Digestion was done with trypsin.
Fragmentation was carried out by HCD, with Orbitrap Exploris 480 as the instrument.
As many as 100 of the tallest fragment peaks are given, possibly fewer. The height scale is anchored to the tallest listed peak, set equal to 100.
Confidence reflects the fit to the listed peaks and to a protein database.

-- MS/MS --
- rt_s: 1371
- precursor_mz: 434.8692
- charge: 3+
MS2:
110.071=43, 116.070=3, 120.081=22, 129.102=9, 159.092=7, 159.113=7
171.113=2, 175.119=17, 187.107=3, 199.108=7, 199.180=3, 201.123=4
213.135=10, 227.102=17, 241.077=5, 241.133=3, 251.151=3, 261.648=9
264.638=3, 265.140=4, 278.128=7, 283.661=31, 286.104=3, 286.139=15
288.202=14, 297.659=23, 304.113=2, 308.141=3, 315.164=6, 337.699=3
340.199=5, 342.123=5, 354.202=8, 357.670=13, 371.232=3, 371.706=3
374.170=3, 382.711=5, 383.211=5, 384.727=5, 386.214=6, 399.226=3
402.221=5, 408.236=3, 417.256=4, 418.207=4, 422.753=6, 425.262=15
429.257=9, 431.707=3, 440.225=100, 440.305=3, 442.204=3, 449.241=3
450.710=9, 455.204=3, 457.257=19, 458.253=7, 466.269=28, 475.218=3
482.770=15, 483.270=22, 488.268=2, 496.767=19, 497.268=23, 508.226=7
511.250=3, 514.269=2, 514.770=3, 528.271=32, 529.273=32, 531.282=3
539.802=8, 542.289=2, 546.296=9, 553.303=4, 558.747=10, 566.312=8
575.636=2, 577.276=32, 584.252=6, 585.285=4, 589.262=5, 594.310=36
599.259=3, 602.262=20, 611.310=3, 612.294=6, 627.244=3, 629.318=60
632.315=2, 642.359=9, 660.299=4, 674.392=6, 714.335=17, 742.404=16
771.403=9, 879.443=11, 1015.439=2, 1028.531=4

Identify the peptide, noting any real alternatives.
1) VSTDWHGLECR [0.99]

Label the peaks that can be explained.
imm H 110.071 | imm W 159.092 | a2 159.113 | y1 175.119 | b2 187.107 | y2 278.128 | y6++ 357.670 | y7++ 450.710 | y8++ 508.226 | y9++ 558.747 | y5 577.276 | b5 589.262 | y10++ 602.262 | y6 714.335 | y8 1015.439
Looks chimeric with: TRQAHIGDIITCHIR, charge 4, m/z 434.24; its peaks: y2 288.202 | b3 386.214 | y3 425.262 | y4 528.271 | b5 594.310 | y5 629.318 | y6 742.404 | b8 879.443